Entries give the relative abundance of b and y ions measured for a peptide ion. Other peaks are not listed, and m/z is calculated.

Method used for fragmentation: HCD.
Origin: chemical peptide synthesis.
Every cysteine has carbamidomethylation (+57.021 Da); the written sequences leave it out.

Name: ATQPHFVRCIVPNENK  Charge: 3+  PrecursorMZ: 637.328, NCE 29
```
147.113 [7] <y1>
173.092 [8] <b2>
261.156 [15] <y2>
301.151 [4] <b3>
390.198 [2] <y3>
398.203 [1] <b4>
469.254 [1] <b8++>
504.241 [2] <y4>
535.262 [2] <b5>
549.269 [4] <b9++>
565.293 [3] <y9++>
601.294 [36] <y5>
605.811 [9] <b10++>
614.827 [5] <y10++>
655.345 [11] <b11++>
682.331 [2] <b6>
688.361 [13] <y11++>
700.362 [5] <y6>
756.891 [12] <y12++>
760.893 [2] <b13++>
781.399 [1] <b7>
805.417 [100] <y13++>
813.446 [1] <y7>
825.414 [4] <b14++>
869.446 [7] <y14++>
882.436 [2] <b15++>
919.970 [1] <y15++>
937.500 [1] <b8>
973.477 [1] <y8>
1309.683 [4] <b11>
1375.715 [2] <y11>
```

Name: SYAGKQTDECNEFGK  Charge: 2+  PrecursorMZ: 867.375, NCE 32
```
147.113 [23] <y1>
204.134 [73] <y2>
251.103 [72] <b2>
322.140 [30] <b3>
351.203 [66] <y3>
379.161 [13] <b4>
480.245 [18] <y4>
594.288 [20] <y5>
635.315 [40] <b6>
678.298 [44] <y11++>
706.809 [40] <y12++>
742.328 [71] <y13++>
754.319 [23] <y6>
883.361 [46] <y7>
998.388 [42] <y8>
1099.436 [100] <y9>
1140.463 [13] <b10>
1227.495 [58] <y10>
1383.548 [19] <b12>
1412.611 [35] <y12>
```

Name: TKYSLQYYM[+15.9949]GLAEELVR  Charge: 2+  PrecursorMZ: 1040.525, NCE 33
```
175.119 [62] <y1>
230.150 [82] <b2>
274.187 [9] <y2>
387.271 [26] <y3>
393.213 [67] <b3>
480.245 [24] <b4>
516.314 [39] <y4>
593.329 [34] <b5>
645.357 [25] <y5>
716.394 [58] <y6>
721.388 [33] <b6>
884.451 [23] <b7>
886.499 [100] <y8>
1033.535 [52] <y9>
1047.515 [7] <b8>
1196.598 [65] <y10>
1359.661 [56] <y11>
1487.720 [33] <y12>
```

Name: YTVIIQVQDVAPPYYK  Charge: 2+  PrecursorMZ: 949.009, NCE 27
```
147.113 [5] <y1>
265.118 [9] <b2>
310.176 [6] <y2>
364.187 [20] <b3>
477.271 [20] <b4>
570.292 [8] <y4>
590.355 [6] <b5>
667.345 [100] <y5>
718.413 [5] <b6>
738.382 [29] <y6>
817.482 [5] <b7>
837.451 [5] <y7>
952.477 [10] <y8>
1060.567 [5] <b9>
1080.536 [27] <y9>
1179.604 [20] <y10>
1230.673 [5] <b11>
1307.663 [27] <y11>
1420.747 [26] <y12>
1533.831 [7] <y13>
```

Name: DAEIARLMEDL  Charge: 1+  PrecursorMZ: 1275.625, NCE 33
```
187.071 [6] <b2>
316.114 [40] <b3>
429.198 [20] <b4>
500.235 [10] <b5>
656.336 [16] <b6>
776.397 [6] <y6>
847.434 [5] <y7>
900.461 [5] <b8>
960.518 [29] <y8>
1029.503 [39] <b9>
1144.530 [100] <b10>
1160.598 [89] <y10>
```

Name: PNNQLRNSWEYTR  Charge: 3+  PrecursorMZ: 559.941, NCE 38
```
175.119 [33] <y1>
212.103 [20] <b2>
276.167 [7] <y2>
326.146 [4] <b3>
439.230 [25] <y3>
454.204 [2] <b4>
556.268 [9] <y8++>
568.273 [24] <y4>
612.810 [14] <y9++>
676.839 [12] <y10++>
733.860 [46] <y11++>
754.352 [11] <y5>
790.882 [100] <y12++>
841.384 [9] <y6>
955.427 [16] <y7>
```

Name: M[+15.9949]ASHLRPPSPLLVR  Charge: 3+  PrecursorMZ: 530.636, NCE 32
```
175.119 [18] <y1>
219.080 [22] <b2>
274.187 [1] <y2>
299.208 [9] <y5++>
306.112 [6] <b3>
356.682 [7] <b6++>
387.271 [4] <y3>
391.250 [1] <y7++>
405.208 [2] <b7++>
439.777 [16] <y8++>
443.171 [4] <b4>
453.734 [1] <b8++>
497.250 [4] <b9++>
500.355 [3] <y4>
517.827 [36] <y9++>
556.255 [1] <b5>
574.369 [74] <y10++>
597.408 [20] <y5>
602.319 [7] <b11++>
642.899 [74] <y11++>
658.861 [8] <b12++>
684.440 [3] <y6>
686.415 [100] <y12++>
708.395 [2] <b13++>
721.933 [35] <y13++>
781.493 [5] <y7>
878.546 [15] <y8>
993.493 [1] <b9>
1316.714 [1] <b12>
```

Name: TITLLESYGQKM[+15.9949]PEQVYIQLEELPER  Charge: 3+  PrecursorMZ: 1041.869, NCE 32
```
175.119 [46] <y1>
215.139 [82] <b2>
304.162 [7] <y2>
316.187 [58] <b3>
401.214 [100] <y3>
429.271 [33] <b4>
514.298 [56] <y4>
542.355 [13] <b5>
643.341 [46] <y5>
671.397 [7] <b6>
758.429 [5] <b7>
772.384 [59] <y6>
885.468 [66] <y7>
917.966 [10] <b16++>
978.514 [11] <b9>
1013.526 [81] <y8>
1106.573 [7] <b10>
1126.610 [53] <y9>
1234.668 [5] <b11>
1289.674 [72] <y10>
1381.703 [16] <b12>
1388.742 [23] <y11>
1516.801 [12] <y12>
1742.896 [26] <y14>
```

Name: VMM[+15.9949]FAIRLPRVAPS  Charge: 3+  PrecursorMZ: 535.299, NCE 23
```
106.050 [10] <y1>
203.103 [21] <y2>
231.116 [7] <b2>
378.152 [10] <b3>
433.225 [4] <b7++>
448.277 [5] <y8++>
504.819 [6] <y9++>
529.309 [34] <y5>
540.338 [17] <y10++>
613.872 [56] <y11++>
626.362 [5] <y6>
687.390 [41] <y12++>
701.396 [33] <b12++>
752.910 [100] <y13++>
```

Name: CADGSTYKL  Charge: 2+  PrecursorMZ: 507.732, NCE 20
```
132.102 [9] <y1>
232.075 [53] <b2>
260.197 [21] <y2>
347.102 [22] <b3>
404.123 [4] <b4>
423.260 [8] <y3>
442.184 [22] <b8++>
491.155 [5] <b5>
524.308 [9] <y4>
592.203 [6] <b6>
611.340 [8] <y5>
668.361 [26] <y6>
755.266 [23] <b7>
783.388 [100] <y7>
854.425 [13] <y8>
883.361 [9] <b8>
```

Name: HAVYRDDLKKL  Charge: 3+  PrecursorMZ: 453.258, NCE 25
```
132.102 [100] <y1>
209.103 [38] <b2>
260.197 [49] <y2>
429.199 [49] <b7++>
485.741 [25] <b8++>
501.376 [12] <y4>
549.788 [97] <b9++>
575.335 [58] <y9++>
610.854 [52] <y10++>
613.836 [75] <b10++>
857.390 [17] <b7>
```